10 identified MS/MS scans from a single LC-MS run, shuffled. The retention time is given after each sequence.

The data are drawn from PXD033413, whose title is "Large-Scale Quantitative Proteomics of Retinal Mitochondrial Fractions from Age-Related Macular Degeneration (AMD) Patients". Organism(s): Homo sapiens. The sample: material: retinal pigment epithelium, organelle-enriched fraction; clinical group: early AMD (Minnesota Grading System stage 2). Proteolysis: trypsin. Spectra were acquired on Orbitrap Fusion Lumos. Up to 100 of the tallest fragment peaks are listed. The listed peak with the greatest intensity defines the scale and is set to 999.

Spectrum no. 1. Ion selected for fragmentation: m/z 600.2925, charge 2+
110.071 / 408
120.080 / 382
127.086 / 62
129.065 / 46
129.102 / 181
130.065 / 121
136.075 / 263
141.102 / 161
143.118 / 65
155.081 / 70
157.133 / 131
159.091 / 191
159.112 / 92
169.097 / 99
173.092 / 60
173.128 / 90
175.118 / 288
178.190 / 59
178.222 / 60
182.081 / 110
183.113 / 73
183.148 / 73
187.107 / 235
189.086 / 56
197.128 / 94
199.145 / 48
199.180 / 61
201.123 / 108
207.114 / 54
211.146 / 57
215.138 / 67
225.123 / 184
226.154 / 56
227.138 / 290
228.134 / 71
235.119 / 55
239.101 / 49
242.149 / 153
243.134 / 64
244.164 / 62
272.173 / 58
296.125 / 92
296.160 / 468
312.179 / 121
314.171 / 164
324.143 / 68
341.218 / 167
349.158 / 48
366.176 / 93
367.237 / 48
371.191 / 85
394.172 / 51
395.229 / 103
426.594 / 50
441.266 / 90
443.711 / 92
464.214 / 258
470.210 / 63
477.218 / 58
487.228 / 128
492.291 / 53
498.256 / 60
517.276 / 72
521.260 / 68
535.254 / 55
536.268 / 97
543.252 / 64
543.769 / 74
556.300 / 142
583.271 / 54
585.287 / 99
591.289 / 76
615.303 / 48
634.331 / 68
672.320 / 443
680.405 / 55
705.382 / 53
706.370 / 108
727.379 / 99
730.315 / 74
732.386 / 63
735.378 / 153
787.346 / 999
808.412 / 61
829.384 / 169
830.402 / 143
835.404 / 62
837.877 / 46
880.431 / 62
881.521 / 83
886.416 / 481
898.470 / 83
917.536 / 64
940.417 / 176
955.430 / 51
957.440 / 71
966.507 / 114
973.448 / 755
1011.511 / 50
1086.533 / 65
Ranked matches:
1) [+42.0106]-ALSVDSSWHR (0.99)
Annotated peaks:
m/z 175.118: y(1)
m/z 312.179: y(2)
m/z 498.256: y(3)
m/z 585.287: y(4)
m/z 672.320: y(5)
m/z 787.346: y(6)
m/z 886.416: y(7)
m/z 443.711: y(7)^2
m/z 973.448: y(8)
m/z 487.228: y(8)^2
m/z 1086.533: y(9)
m/z 543.769: y(9)^2
m/z 227.138: b(2)
m/z 314.171: b(3)
m/z 615.303: b(6)
m/z 955.430: y(8)-H2O
m/z 535.254: y(9)-NH3^2
m/z 296.160: b(3)-H2O
m/z 395.229: b(4)-H2O
m/z 199.145: a(2)
m/z 591.289: precursor-H2O^2
m/z 159.112: SV-CO internal
m/z 169.097: SV-H2O internal
m/z 173.128: LS-CO internal
m/z 183.113: LS-H2O internal
m/z 187.107: SV internal
m/z 201.123: LS internal
m/z 324.143: WH internal
m/z 110.071: imm H
m/z 159.091: imm W
tR = 62.3 min

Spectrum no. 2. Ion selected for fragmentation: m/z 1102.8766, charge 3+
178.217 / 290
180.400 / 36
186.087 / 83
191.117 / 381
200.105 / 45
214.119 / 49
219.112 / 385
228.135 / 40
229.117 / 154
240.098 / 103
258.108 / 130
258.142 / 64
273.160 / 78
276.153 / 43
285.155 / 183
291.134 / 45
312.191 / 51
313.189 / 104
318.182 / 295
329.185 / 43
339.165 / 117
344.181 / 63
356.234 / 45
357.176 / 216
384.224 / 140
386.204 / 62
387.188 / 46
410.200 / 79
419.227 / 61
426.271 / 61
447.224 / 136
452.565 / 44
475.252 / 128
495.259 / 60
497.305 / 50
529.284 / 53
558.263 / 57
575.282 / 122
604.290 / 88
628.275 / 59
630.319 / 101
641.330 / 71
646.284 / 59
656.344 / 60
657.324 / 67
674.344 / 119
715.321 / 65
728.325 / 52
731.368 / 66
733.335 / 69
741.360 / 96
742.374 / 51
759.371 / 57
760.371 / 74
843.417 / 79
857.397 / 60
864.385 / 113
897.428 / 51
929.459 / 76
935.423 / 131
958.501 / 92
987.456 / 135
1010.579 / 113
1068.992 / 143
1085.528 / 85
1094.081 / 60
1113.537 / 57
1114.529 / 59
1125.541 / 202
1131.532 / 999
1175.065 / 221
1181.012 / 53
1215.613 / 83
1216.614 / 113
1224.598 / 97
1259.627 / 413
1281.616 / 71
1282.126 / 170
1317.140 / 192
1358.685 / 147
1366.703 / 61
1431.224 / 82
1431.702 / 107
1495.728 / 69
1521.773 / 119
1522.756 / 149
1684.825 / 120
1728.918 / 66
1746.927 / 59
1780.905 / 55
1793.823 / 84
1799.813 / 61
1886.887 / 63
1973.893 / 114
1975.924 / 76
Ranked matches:
1) AFVEQVANVVLYSSDYYVKPVAMEEAQEK (0.99)
Annotated peaks:
m/z 276.153: y(2)
m/z 475.252: y(4)
m/z 604.290: y(5)
m/z 733.335: y(6)
m/z 864.385: y(7)
m/z 935.423: y(8)
m/z 1131.532: y(10)
m/z 1259.627: y(11)
m/z 630.319: y(11)^2
m/z 1358.685: y(12)
m/z 1521.773: y(13)
m/z 1684.825: y(14)
m/z 1886.887: y(16)
m/z 1973.893: y(17)
m/z 987.456: y(17)^2
m/z 1068.992: y(18)^2
m/z 1125.541: y(19)^2
m/z 1175.065: y(20)^2
m/z 1224.598: y(21)^2
m/z 1281.616: y(22)^2
m/z 1317.140: y(23)^2
m/z 1366.703: y(24)^2
m/z 219.112: b(2)
m/z 318.182: b(3)
m/z 447.224: b(4)
m/z 575.282: b(5)
m/z 674.344: b(6)
m/z 958.501: b(9)
m/z 258.142: y(2)-H2O
m/z 386.204: y(3)-H2O
m/z 387.188: y(3)-NH3
m/z 715.321: y(6)-H2O
m/z 1113.537: y(10)-H2O
m/z 1114.529: y(10)-NH3
m/z 1215.613: y(21)-H2O^2
m/z 558.263: b(5)-NH3
m/z 656.344: b(6)-H2O
m/z 657.324: b(6)-NH3
m/z 191.117: a(2)
m/z 419.227: a(4)
m/z 186.087: AN internal
m/z 200.105: AQ internal
m/z 214.119: NV internal
m/z 228.135: QV internal
m/z 229.117: VE internal
m/z 240.098: EQ-H2O internal
m/z 258.108: EQ internal
m/z 285.155: VAN internal
m/z 313.189: NVV internal
m/z 339.165: VEQ-H2O internal
m/z 357.176: VEQ internal
m/z 384.224: VANV internal
m/z 426.271: NVVL internal
m/z 1282.126: y(22)^2+i
tR = 139.2 min

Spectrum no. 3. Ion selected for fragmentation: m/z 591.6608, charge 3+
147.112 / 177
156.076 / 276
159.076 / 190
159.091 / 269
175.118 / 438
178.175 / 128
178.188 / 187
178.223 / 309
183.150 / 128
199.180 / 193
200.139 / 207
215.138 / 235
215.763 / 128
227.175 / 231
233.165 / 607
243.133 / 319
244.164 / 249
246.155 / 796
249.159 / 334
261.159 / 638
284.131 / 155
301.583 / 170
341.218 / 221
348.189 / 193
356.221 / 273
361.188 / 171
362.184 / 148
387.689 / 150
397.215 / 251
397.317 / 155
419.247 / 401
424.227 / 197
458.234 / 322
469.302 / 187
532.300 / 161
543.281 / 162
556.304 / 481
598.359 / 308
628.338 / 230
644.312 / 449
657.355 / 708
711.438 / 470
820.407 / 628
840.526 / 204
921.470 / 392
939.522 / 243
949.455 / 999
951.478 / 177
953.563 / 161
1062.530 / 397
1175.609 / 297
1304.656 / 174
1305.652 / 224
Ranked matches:
1) KNLLELIEYTHMLR (0.99)
Annotated peaks:
m/z 175.118: y(1)
m/z 419.247: y(3)
m/z 556.304: y(4)
m/z 657.355: y(5)
m/z 820.407: y(6)
m/z 949.455: y(7)
m/z 1062.530: y(8)
m/z 1175.609: y(9)
m/z 1304.656: y(10)
m/z 598.359: b(5)
m/z 711.438: b(6)
m/z 356.221: b(6)^2
m/z 953.563: b(8)
m/z 644.312: y(10)-NH3^2
m/z 341.218: NLL internal
m/z 469.302: LLEL internal
m/z 1305.652: y(10)+i
tR = 113.1 min

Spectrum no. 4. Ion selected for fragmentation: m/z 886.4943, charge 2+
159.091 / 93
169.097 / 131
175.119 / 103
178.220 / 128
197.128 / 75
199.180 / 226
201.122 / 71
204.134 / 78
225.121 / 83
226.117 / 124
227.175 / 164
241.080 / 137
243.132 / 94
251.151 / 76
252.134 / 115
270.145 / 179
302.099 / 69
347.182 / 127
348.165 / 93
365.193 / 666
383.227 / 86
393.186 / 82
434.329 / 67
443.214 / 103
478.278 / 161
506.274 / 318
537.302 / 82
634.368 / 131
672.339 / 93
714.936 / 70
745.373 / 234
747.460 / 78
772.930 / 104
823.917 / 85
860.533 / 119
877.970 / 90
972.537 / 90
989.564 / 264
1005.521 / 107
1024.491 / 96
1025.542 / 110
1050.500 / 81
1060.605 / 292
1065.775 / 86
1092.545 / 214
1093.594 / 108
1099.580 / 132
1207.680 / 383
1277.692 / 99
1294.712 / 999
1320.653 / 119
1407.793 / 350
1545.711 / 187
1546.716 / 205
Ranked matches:
1) LNHLSFAELLKPFSR (0.99)
Annotated peaks:
m/z 175.119: y(1)
m/z 506.274: y(4)
m/z 634.368: y(5)
m/z 747.460: y(6)
m/z 860.533: y(7)
m/z 989.564: y(8)
m/z 1060.605: y(9)
m/z 1207.680: y(10)
m/z 1294.712: y(11)
m/z 1407.793: y(12)
m/z 772.930: y(13)^2
m/z 365.193: b(3)
m/z 478.278: b(4)
m/z 1025.542: b(9)
m/z 972.537: y(8)-NH3
m/z 1277.692: y(11)-NH3
m/z 347.182: b(3)-H2O
m/z 348.165: b(3)-NH3
m/z 877.970: precursor-NH3^2
m/z 199.180: LL-CO internal
m/z 201.122: LS internal
m/z 225.121: EL-H2O internal
m/z 227.175: LL internal
m/z 243.132: EL internal
m/z 251.151: HL internal
tR = 111.2 min

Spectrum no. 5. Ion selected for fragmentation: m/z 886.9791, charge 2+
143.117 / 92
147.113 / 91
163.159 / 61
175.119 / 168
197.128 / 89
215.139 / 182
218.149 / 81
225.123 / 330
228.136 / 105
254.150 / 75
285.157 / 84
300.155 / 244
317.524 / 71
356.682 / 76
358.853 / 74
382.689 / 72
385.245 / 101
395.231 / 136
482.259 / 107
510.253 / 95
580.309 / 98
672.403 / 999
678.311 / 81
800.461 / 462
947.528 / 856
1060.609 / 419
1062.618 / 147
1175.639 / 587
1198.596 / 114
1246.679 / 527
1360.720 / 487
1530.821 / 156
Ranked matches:
1) ELGLNADLFQPTSLVR (0.99)
Annotated peaks:
m/z 175.119: y(1)
m/z 672.403: y(6)
m/z 800.461: y(7)
m/z 947.528: y(8)
m/z 1060.609: y(9)
m/z 1175.639: y(10)
m/z 1246.679: y(11)
m/z 1360.720: y(12)
m/z 1530.821: y(14)
m/z 300.155: b(3)
m/z 225.123: b(2)-H2O
m/z 395.231: b(4)-H2O
m/z 510.253: b(5)-NH3
m/z 580.309: b(6)-H2O
m/z 215.139: a(2)
m/z 285.157: GLN internal
tR = 133.7 min

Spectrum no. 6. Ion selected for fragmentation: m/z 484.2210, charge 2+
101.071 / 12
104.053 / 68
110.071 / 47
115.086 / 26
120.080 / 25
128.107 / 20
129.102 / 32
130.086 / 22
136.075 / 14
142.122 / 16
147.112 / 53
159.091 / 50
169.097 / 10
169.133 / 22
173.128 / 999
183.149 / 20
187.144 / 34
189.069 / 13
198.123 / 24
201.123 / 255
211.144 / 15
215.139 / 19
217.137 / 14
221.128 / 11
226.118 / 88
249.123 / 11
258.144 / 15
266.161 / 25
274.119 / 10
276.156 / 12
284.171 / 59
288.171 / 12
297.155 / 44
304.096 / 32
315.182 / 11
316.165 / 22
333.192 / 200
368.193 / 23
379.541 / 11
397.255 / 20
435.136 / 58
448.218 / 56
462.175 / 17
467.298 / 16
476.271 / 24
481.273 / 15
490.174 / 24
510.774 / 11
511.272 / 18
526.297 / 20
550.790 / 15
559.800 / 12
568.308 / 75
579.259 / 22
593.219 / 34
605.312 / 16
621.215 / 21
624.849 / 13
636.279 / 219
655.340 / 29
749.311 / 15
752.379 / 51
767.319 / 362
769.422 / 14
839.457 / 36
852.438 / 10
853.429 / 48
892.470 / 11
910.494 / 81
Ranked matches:
1) SLMGMDWK (0.99)
Annotated peaks:
m/z 147.112: y(1)
m/z 333.192: y(2)
m/z 448.218: y(3)
m/z 579.259: y(4)
m/z 636.279: y(5)
m/z 767.319: y(6)
m/z 201.123: b(2)
m/z 129.102: y(1)-H2O
m/z 130.086: y(1)-NH3
m/z 315.182: y(2)-H2O
m/z 316.165: y(2)-NH3
m/z 749.311: y(6)-H2O
m/z 173.128: a(2)
m/z 189.069: MG internal
m/z 304.096: GMD internal
m/z 435.136: MGMD internal
m/z 490.174: GMDW internal
m/z 104.053: imm M
m/z 159.091: imm W
Likely also present: SILPQAALEEIHK (3+), giving y(2) 284.171, y(3) 397.255, y(4) 526.297, y(5) 655.340, y(7) 839.457, y(8) 910.494
tR = 75.4 min

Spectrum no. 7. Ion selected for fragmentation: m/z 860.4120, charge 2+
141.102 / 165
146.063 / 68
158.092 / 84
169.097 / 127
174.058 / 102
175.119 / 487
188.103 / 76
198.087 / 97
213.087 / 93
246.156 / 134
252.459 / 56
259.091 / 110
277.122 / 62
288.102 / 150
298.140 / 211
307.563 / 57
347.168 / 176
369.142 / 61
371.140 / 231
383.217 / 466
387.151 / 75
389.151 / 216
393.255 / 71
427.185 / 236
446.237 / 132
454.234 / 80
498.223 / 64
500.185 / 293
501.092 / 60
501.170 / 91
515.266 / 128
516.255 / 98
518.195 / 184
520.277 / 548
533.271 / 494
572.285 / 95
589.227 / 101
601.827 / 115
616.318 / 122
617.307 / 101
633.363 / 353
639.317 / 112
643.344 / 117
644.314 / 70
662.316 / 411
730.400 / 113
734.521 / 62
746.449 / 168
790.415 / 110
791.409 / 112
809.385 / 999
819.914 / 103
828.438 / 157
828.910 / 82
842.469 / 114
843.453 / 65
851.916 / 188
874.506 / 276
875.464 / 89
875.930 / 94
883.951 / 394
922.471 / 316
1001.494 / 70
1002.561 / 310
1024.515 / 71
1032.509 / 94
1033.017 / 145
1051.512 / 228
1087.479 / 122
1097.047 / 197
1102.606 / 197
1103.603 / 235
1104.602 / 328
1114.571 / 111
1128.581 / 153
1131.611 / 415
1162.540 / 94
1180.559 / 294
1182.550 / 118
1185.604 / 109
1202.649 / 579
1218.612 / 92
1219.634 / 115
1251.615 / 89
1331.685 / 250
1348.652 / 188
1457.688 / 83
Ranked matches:
1) [+42.0106]-MNTEAEQQLLHHAR (0.99)
Annotated peaks:
m/z 175.119: y(1)
m/z 246.156: y(2)
m/z 383.217: y(3)
m/z 520.277: y(4)
m/z 633.363: y(5)
m/z 746.449: y(6)
m/z 874.506: y(7)
m/z 1002.561: y(8)
m/z 1131.611: y(9)
m/z 1202.649: y(10)
m/z 601.827: y(10)^2
m/z 1331.685: y(11)
m/z 174.058: b(1)
m/z 288.102: b(2)
m/z 389.151: b(3)
m/z 518.195: b(4)
m/z 589.227: b(5)
m/z 1087.479: b(9)
m/z 158.092: y(1)-NH3
m/z 1114.571: y(9)-NH3
m/z 1185.604: y(10)-NH3
m/z 371.140: b(3)-H2O
m/z 500.185: b(4)-H2O
m/z 501.170: b(4)-NH3
m/z 1182.550: b(10)-H2O
m/z 146.063: a(1)
m/z 851.916: precursor-NH3^2
tR = 59.2 min

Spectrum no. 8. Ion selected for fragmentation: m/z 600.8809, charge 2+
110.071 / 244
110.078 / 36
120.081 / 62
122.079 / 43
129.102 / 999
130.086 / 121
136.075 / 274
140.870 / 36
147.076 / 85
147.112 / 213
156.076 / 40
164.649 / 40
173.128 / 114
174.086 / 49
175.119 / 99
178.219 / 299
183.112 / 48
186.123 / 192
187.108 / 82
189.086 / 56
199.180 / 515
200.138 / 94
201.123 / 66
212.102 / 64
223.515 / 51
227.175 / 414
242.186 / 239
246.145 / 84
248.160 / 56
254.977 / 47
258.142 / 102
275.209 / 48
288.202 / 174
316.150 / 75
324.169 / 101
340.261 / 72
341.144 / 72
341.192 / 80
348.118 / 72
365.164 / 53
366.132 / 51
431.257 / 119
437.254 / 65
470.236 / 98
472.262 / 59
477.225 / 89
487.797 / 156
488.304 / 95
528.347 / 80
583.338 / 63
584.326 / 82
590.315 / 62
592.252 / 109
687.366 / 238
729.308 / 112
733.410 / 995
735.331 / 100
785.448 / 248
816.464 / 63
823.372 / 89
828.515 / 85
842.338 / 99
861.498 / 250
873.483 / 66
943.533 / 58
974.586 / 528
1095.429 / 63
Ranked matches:
1) LILKPRPHVQ (0.95)
Annotated peaks:
m/z 147.076: y(1)
m/z 246.145: y(2)
m/z 733.410: y(6)
m/z 861.498: y(7)
m/z 431.257: y(7)^2
m/z 974.586: y(8)
m/z 487.797: y(8)^2
m/z 227.175: b(2)
m/z 340.261: b(3)
m/z 199.180: a(2)
m/z 110.071: imm H
tR = 28.1 min

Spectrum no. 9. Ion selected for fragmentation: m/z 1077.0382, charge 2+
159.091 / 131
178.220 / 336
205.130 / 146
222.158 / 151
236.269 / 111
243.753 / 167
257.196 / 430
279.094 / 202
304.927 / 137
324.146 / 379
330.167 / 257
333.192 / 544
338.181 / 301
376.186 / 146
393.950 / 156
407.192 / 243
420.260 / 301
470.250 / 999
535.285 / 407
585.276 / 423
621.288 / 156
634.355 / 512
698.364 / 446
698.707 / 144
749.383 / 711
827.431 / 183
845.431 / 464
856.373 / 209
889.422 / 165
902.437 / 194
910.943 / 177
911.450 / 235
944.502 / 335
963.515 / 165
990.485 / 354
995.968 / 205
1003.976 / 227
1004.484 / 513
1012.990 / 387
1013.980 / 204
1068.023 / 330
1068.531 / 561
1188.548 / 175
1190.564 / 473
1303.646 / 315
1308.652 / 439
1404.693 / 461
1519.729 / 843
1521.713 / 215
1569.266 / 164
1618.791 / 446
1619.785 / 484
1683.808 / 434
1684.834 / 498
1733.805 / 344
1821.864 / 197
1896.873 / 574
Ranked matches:
1) KKYDVDTLDMVFLDHWK (0.99)
Annotated peaks:
m/z 333.192: y(2)
m/z 470.250: y(3)
m/z 585.276: y(4)
m/z 698.364: y(5)
m/z 845.431: y(6)
m/z 944.502: y(7)
m/z 1190.564: y(9)
m/z 1303.646: y(10)
m/z 1404.693: y(11)
m/z 1519.729: y(12)
m/z 1618.791: y(13)
m/z 1733.805: y(14)
m/z 1896.873: y(15)
m/z 1012.990: y(16)^2
m/z 257.196: b(2)
m/z 420.260: b(3)
m/z 535.285: b(4)
m/z 634.355: b(5)
m/z 749.383: b(6)
m/z 963.515: b(8)
m/z 1308.652: b(11)
m/z 1683.808: b(14)
m/z 910.943: b(15)^2
m/z 1003.976: b(16)^2
m/z 1004.484: y(16)-NH3^2
m/z 902.437: b(15)-NH3^2
m/z 1068.023: precursor-H2O^2
m/z 1068.531: precursor-NH3^2
m/z 324.146: HW internal
m/z 330.167: DTL internal
m/z 376.186: FLD internal
m/z 407.192: KYD internal
m/z 159.091: imm W
m/z 911.450: b(15)^2+i
m/z 1619.785: y(13)+i
tR = 101.8 min

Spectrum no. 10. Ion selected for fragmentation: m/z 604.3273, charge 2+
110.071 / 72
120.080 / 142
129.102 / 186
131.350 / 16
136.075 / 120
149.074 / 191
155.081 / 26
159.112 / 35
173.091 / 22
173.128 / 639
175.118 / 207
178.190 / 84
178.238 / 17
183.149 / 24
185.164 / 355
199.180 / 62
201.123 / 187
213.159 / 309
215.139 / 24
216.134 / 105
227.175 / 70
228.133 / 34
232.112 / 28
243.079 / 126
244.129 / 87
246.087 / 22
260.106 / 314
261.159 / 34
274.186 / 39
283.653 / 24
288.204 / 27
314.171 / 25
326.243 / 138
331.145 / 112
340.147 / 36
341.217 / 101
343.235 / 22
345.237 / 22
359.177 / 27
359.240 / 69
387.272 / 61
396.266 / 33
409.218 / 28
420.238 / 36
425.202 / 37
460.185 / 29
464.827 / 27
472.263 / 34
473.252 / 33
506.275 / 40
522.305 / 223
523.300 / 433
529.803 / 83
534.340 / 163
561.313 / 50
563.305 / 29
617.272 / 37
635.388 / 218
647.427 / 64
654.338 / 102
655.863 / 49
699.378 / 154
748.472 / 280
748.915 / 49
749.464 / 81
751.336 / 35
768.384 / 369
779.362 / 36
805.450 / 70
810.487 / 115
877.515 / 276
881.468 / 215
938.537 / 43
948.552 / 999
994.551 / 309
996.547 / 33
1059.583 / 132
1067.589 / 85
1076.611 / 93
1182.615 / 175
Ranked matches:
1) MQAELLYALR (0.99)
Annotated peaks:
m/z 175.118: y(1)
m/z 288.204: y(2)
m/z 359.240: y(3)
m/z 522.305: y(4)
m/z 635.388: y(5)
m/z 748.472: y(6)
m/z 877.515: y(7)
m/z 948.552: y(8)
m/z 1076.611: y(9)
m/z 260.106: b(2)
m/z 331.145: b(3)
m/z 460.185: b(4)
m/z 1059.583: y(9)-NH3
m/z 529.803: y(9)-H2O^2
m/z 243.079: b(2)-NH3
m/z 232.112: a(2)
m/z 314.171: AEL internal
m/z 136.075: imm Y
Likely also present: LVLLNMPGPPR (2+), giving b(2) 213.159, b(3) 326.243, y(5) 523.300, y(6) 654.338, y(7) 768.384, y(8) 881.468, y(9) 994.551
tR = 94.5 min